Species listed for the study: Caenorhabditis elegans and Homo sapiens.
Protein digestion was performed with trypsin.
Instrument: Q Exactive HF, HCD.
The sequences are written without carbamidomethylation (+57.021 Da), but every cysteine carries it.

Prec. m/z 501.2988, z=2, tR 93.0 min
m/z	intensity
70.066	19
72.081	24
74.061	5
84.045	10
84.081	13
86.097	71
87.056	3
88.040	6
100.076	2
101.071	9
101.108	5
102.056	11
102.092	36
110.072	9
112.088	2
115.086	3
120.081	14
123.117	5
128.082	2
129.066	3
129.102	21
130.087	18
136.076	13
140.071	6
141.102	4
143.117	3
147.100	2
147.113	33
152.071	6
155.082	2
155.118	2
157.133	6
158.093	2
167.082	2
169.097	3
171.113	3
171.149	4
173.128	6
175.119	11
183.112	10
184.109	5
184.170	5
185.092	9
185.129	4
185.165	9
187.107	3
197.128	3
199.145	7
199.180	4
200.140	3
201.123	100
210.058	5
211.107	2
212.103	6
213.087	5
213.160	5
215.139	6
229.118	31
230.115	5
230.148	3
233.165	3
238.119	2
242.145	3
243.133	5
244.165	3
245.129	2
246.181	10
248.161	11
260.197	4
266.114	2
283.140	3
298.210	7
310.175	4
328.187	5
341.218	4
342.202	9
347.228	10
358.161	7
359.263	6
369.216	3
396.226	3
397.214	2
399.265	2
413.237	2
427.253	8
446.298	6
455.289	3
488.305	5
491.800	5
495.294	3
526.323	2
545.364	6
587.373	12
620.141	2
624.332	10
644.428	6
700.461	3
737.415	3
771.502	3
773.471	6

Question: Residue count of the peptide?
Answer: The peptide is 9 residues long.

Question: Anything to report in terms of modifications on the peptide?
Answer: No.

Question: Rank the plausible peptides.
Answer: {"DLEVVVVTK": "99%"}

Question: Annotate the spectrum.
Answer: {"y1": 147.113, "y2": 248.161, "y3": 347.228, "y4": 446.298, "y5": 545.364, "y6": 644.428, "y7": 773.471, "b2": 229.118, "b3": 358.161, "y1-H2O": 129.102, "y1-NH3": 130.087, "y2-H2O": 230.148, "y4-NH3++": 215.139, "b2-H2O": 211.107, "a1": 88.040, "a2": 201.123, "int VV-CO": 171.149, "int VV": 199.145, "int LE": 243.133, "int VVV": 298.210, "int EVV-H2O": 310.175, "int EVV": 328.187, "int LEV": 342.202, "int EVVV": 427.253, "immonium V": 72.081, "immonium T": 74.061, "immonium E-H2O": 84.045, "immonium K-NH3": 84.081, "immonium L/I": 86.097, "immonium K": 101.108, "immonium E": 102.056}